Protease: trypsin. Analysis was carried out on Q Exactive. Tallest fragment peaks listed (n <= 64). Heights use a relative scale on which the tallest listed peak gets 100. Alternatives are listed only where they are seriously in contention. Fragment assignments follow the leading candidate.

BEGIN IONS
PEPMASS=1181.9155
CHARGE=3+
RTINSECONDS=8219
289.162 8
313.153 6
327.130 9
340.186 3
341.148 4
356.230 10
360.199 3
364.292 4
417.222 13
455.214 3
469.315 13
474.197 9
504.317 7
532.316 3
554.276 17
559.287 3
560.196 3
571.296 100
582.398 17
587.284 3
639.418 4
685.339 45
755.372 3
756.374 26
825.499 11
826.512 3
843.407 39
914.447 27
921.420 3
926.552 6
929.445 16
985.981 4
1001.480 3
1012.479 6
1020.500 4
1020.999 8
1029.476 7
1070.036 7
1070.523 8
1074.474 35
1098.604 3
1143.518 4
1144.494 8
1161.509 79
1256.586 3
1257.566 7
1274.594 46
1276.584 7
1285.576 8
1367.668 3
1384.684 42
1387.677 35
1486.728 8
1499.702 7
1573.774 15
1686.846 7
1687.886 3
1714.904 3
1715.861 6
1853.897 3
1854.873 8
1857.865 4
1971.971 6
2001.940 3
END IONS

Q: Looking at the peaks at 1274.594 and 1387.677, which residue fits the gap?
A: Gap 113.083: leucine or isoleucine (L/I), residue mass 113.084.

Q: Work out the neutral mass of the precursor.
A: Result 3542.725 Da; calc: (m/z − 1.00728) × 3.

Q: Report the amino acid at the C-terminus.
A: Residue: arginine (R).

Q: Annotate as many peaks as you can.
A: y2 289.162 | int(PDN) 327.130 | b4 356.230 | y3 360.199 | y4 417.222 | b5 469.315 | int(PDNF) 474.197 | y6-NH3 554.276 | y6 571.296 | b6 582.398 | int(PDNFL) 587.284 | b7 639.418 | y7 685.339 | y8 756.374 | b8 825.499 | y9 843.407 | y10 914.447 | b9 926.552 | b18²⁺ 929.445 | b19²⁺ 985.981 | b20-H2O²⁺ 1020.500 | b20-NH3²⁺ 1020.999 | b21-H2O²⁺ 1070.036 | b21-NH3²⁺ 1070.523 | y11 1074.474 | b11 1098.604 | y12-NH3 1144.494 | y12 1161.509 | y13-H2O 1256.586 | y13-NH3 1257.566 | y13 1274.594 | b14-NH3 1367.668 | b14 1384.684 | y14 1387.677 | y15 1486.728 | y16 1573.774 | y17 1686.846 | b18 1857.865

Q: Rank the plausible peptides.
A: KGAVILGWTGDNGDPDNFLSVLLSC[Carbamidomethyl]ASANPGGANR - 99%

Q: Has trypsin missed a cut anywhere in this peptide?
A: Cleavage did not occur after K1; the total is 1.